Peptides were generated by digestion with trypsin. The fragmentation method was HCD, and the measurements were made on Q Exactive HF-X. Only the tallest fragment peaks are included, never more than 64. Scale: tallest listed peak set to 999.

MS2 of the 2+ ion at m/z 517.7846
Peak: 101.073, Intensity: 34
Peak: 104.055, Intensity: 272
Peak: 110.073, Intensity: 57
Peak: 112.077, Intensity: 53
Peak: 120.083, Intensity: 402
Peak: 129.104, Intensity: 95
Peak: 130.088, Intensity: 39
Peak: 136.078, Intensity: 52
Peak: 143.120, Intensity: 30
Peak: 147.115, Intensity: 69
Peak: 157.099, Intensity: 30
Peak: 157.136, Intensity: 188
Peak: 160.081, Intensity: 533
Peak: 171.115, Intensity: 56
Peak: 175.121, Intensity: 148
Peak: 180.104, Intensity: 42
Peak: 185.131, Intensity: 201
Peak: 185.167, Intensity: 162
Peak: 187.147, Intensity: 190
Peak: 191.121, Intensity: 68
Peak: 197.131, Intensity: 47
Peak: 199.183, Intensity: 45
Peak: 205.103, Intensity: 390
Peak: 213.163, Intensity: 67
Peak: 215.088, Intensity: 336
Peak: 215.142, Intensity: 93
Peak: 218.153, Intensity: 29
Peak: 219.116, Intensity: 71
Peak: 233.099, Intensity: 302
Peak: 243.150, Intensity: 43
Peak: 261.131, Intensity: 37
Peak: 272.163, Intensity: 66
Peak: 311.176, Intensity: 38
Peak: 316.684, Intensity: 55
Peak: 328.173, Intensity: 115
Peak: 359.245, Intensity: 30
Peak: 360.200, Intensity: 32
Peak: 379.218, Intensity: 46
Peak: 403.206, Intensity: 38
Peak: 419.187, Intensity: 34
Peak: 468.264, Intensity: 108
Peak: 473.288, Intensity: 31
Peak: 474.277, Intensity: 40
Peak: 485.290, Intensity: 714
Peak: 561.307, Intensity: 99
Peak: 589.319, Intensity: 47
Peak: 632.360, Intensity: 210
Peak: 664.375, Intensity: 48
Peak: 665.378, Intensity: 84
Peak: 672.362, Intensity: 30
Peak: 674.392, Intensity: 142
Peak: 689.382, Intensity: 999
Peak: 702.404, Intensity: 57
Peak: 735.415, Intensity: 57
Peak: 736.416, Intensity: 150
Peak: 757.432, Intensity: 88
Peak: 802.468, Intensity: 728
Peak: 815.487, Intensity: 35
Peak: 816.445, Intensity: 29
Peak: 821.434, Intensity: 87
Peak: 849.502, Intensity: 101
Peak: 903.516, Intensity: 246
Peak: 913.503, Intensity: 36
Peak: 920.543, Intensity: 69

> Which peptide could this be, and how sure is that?
  MTLGFPNVR | 99%

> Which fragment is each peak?
689.382 [y6]; 802.468 [y7]; 485.290 [y4]; 120.083 [immonium F]; 205.103 [a2]; 215.088 [b2-H2O]; 233.099 [b2]; 104.055 [immonium M]; 903.516 [y8]; 632.360 [y5]; 187.147 [int(TL-CO)]; 175.121 [y1]; 328.173 [b3-H2O]; 468.264 [y4-NH3]; 215.142 [int(TL)]; 272.163 [int(TLG)]; 171.115 [int(LG)]; 316.684 [y5++]; 197.131 [int(TL-H2O)]; 243.150 [y4++]; 403.206 [b4]; 311.176 [int(PNV)]; 143.120 [int(LG-CO)]; 672.362 [y6-NH3]

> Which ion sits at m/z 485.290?
That's y4 at m/z 485.290, in other words the last 4 residues (PNVR), charge 1+.

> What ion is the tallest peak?
The signal at m/z 689.382 corresponds to y6, namely the last 6 residues (GFPNVR), charge 1+.